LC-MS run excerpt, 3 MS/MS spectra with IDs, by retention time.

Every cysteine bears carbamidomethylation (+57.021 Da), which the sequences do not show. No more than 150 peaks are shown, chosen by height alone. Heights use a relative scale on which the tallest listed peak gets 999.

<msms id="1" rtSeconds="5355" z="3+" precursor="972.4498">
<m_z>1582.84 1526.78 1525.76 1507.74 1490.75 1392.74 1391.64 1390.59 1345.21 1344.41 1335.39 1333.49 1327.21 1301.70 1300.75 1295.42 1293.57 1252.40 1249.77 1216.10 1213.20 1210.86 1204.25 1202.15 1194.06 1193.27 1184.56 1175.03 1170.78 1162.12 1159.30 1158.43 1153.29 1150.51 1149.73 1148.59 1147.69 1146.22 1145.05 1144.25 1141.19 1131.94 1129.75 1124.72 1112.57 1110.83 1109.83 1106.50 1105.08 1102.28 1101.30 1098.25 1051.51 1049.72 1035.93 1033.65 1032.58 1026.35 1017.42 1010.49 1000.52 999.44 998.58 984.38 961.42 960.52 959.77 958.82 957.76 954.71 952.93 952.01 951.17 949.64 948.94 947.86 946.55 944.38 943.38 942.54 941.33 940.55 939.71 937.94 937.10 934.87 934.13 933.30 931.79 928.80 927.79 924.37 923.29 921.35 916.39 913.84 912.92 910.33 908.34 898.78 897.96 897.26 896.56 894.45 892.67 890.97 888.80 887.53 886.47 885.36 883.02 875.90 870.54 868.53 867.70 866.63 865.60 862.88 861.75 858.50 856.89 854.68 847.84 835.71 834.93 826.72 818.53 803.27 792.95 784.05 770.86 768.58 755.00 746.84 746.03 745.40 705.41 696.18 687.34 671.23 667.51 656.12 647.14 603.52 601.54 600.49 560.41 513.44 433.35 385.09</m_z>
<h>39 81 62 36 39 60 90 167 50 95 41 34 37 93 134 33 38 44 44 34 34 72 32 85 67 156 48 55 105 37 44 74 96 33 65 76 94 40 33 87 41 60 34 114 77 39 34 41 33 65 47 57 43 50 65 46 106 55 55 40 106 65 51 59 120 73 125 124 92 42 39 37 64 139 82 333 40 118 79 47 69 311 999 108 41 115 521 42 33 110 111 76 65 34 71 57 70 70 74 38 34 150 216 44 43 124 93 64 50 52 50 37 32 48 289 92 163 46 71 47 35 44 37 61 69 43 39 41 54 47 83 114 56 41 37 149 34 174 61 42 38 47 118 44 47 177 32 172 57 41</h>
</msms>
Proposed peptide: EVSPYFKN[Deamidated]SAGGTSVGWDS[Phospho]PPASPLQR, probability 0.90
Matched intensity: 30% | Source protein: Alpha-1-syntrophin (Snta1, Q61234) | Residues: 165-191 | Protein's organism: Mus musculus | Neutral mass: 2914.328 Da | Order taken from the database: E1-V2, P4-Y5, F6-A10, G11-S14, P21-A22, P24-R27
Ions assigned: 939.71 = parent-H3PO4³⁺, 896.56 = y17²⁺ or y25³⁺, 600.49 = y5, 513.44 = y4, 1390.59 = y12, 865.60 = y8, 1193.27 = b23-H2O²⁺, 745.40 = y13²⁺, 1300.75 = y24²⁺, 647.14 = y12-H3PO4²⁺, 1124.72 = b10, 768.58 = y7, 1032.58 = y9, 1170.78 = y22²⁺, 1153.29 = b23-H3PO4²⁺, 1344.41 = y25²⁺, 1147.69 = y10, 866.63 = y8 13C, 1391.64 = y12 13C, 1148.59 = y10 13C, 1525.76 = b15, 1049.72 = y10-H3PO4, 601.54 = y5 13C, 1033.65 = y9 13C, 1582.84 = b16

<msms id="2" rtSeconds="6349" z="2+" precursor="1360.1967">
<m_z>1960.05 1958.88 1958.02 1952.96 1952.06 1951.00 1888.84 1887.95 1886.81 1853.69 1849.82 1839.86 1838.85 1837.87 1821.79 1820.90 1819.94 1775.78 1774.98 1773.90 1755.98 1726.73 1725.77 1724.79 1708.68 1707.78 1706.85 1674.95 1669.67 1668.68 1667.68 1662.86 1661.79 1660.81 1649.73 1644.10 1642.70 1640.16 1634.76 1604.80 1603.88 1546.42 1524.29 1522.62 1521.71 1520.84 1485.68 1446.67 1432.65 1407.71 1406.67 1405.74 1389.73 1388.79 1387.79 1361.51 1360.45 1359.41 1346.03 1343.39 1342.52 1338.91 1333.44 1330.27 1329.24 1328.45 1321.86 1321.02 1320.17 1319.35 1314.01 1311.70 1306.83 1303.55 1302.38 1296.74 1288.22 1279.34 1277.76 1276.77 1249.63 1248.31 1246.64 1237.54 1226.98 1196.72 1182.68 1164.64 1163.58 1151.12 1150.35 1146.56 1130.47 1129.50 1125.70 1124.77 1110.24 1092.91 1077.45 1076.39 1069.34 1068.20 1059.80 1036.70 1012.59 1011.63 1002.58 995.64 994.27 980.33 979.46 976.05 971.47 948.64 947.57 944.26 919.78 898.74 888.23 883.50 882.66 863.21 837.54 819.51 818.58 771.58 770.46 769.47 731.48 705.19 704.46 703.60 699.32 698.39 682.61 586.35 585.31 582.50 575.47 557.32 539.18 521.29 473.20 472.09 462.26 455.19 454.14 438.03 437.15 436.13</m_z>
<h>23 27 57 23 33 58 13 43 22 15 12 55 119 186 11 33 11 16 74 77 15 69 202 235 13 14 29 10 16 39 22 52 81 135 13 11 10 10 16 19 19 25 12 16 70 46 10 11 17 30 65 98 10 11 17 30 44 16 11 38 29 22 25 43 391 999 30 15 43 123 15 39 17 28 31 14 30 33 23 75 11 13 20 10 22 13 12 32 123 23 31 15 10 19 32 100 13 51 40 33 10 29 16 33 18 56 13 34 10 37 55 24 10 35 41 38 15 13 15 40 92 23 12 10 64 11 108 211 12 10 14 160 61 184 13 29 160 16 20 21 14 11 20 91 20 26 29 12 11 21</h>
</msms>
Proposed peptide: [Formyl]-SLQDIIAILGM[Oxidation]DELSEEDKLTVSR, probability 0.90
Matched intensity: 41% | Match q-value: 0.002 | Source protein: ATP synthase F(1) complex catalytic subunit beta, mitochondrial (Atp5f1b, P56480) | Residues: 433-456 | Protein's organism: Mus musculus | Neutral mass: 2718.379 Da | Order taken from the database: S1-D4, G10-M11, S15-E16, D18-K19, T21-R24
Ions assigned: 1724.79 = y15, 769.47 = b7, 1725.77 = y15 13C, 1837.87 = y16, 698.39 = b6, 703.60 = y6 or y12²⁺, 585.31 = b5, 1163.58 = y10, 1838.85 = y16 13C, 770.46 = b7 13C, 1124.77 = y20²⁺, 1405.74 = y12, 882.66 = b8, 472.09 = b4, 1276.77 = y11, 1406.67 = y12 13C, 818.58 = y7, 699.32 = b6 13C, 1951.00 = y17, 1011.63 = y18²⁺, 1520.84 = y13, 947.57 = y8, 883.50 = b8 13C, 995.64 = b9, 1952.06 = y17 13C, 1820.90 = y16-NH3, 1164.64 = y10 13C, 586.35 = b5 13C, 454.14 = b4-H2O, 1068.20 = y19²⁺, 1706.85 = y15-H2O, 976.05 = y17²⁺, 1277.76 = y11 13C, 575.47 = y5, 462.26 = y4, 473.20 = b4 13C, 1821.79 = y16-NH3 13C, 819.51 = y7 13C

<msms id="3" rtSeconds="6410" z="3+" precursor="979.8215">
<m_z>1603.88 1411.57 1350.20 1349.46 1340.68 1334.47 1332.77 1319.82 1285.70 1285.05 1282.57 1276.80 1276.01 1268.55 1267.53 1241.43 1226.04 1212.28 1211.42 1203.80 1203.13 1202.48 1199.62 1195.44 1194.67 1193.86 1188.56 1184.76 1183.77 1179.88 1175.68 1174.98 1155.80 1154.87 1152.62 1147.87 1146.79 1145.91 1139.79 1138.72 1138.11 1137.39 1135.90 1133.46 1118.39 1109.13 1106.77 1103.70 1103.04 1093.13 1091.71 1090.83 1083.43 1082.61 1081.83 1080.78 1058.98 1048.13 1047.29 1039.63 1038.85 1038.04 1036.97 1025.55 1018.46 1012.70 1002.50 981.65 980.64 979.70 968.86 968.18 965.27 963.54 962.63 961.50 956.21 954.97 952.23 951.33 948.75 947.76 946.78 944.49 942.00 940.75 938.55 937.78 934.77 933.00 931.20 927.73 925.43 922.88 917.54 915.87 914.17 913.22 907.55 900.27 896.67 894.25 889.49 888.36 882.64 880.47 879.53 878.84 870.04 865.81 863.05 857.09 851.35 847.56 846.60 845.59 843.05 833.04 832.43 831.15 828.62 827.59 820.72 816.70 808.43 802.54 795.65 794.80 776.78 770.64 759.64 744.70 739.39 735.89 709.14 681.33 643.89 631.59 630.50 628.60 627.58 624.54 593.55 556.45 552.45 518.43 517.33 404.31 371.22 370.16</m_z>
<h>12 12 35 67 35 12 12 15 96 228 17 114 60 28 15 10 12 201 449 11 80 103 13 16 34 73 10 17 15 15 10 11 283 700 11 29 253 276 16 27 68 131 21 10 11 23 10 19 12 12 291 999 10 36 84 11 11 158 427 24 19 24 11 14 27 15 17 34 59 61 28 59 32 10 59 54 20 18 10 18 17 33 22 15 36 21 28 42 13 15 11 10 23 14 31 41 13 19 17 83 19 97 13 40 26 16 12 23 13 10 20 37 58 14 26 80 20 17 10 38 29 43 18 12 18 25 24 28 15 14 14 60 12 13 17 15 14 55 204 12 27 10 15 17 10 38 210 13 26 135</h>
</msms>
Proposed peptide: [Formyl]-IVEFLQSFDEITAMTGDGVNDAPALKK, probability 0.90
Matched intensity: 50% | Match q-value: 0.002 | Source protein: Sarcoplasmic/endoplasmic reticulum calcium ATPase 2 (Atp2a2, O55143) | Residues: 686-712 | Protein's organism: Mus musculus | Neutral mass: 2936.443 Da | Order taken from the database: I1-V2, F8-T12, A13-M14, T15-D21, A22-K27
Ions assigned: 1090.83 = y21²⁺, 1154.87 = y22²⁺, 1211.42 = y23²⁺, 1047.29 = y20²⁺, 1145.91 = y22-H2O²⁺ or y22-NH3²⁺, 1285.05 = y24²⁺, 517.33 = b4, 630.50 = b5, 370.16 = b3, 1202.48 = y23-H2O²⁺ or y23-NH3²⁺, 1285.70 = y13, 1081.83 = y21-H2O²⁺, 900.27 = y25³⁺, 845.59 = b7, 744.70 = y15²⁺, 631.59 = b5 13C, 518.43 = b4 13C, 627.58 = y6, 846.60 = b7 13C, 371.22 = b3 13C, 628.60 = y6 13C

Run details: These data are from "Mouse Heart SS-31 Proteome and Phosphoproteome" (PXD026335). In terms of species, the sample is from Mus musculus. Sample details: material: heart; extract: phosphopeptide enrichment (Fe-IMAC); method: LTQ Orbitrap Velos, CID ion trap MS/MS. Digest: trypsin. The fragments were produced by CID. Expect fragment mass errors of up to 0.5 m/z.